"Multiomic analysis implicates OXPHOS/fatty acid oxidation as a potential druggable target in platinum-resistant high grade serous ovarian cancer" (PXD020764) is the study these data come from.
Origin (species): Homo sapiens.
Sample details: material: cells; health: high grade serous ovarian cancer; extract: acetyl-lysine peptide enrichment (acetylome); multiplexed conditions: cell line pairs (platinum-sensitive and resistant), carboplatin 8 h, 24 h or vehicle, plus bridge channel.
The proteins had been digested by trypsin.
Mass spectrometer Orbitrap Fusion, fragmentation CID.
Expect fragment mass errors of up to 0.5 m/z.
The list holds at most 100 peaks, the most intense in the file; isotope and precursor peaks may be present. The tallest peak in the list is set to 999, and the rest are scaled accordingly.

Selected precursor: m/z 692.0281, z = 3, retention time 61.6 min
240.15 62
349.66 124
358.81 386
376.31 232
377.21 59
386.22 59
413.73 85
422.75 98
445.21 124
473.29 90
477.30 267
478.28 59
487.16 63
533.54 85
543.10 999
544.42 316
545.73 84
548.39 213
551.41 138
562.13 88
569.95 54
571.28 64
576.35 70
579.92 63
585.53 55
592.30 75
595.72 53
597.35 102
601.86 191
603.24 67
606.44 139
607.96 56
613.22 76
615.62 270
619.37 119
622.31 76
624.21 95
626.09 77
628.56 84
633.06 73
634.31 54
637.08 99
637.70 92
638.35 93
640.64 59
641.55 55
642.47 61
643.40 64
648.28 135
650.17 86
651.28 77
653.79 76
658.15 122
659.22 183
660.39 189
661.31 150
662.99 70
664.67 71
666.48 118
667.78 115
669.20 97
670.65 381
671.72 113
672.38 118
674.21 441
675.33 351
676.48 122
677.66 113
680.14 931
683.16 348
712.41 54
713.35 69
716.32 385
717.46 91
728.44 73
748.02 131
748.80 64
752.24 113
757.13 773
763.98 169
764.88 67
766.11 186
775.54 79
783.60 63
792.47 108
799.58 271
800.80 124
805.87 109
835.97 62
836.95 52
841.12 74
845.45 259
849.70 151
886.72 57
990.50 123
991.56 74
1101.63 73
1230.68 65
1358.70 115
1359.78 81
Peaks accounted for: {"358.81": "y5^2", "376.31": "y1", "377.21": "y1 iso1", "386.22": "b3-18", "422.75": "y6^2", "473.29": "b4-18", "477.30": "y2", "548.39": "y3", "551.41": "b9^2 or y8^2", "562.13": "b5", "615.62": "y9^2 or b10^2", "619.37": "y4", "680.14": "b11^2", "716.32": "y5", "717.46": "y5 iso1", "728.44": "b12^2", "748.02": "y11-18^2", "757.13": "y11^2", "763.98": "b13^2", "792.47": "y12^2", "799.58": "b14^2", "835.97": "y13^2", "845.45": "b7", "886.72": "y14^2", "1230.68": "b10", "1358.70": "b11", "1359.78": "b11 iso1"}
Interpretation: (+42.01)-METSALK(+42.01)QQEQPAATK(+229.16), probability 99%
Molecular formula: C85[13C]4H149N22[15N]O31S
Monoisotopic mass: 2073.0615 Da
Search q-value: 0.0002
From protein: Replication factor C subunit 5 (RFC5, P40937)
Protein positions: 1-16
Taxon: Homo sapiens
Neutral mass: 2073.062 Da
Residues whose order the peaks leave open: M1-E2, L6-K7, Q8-E10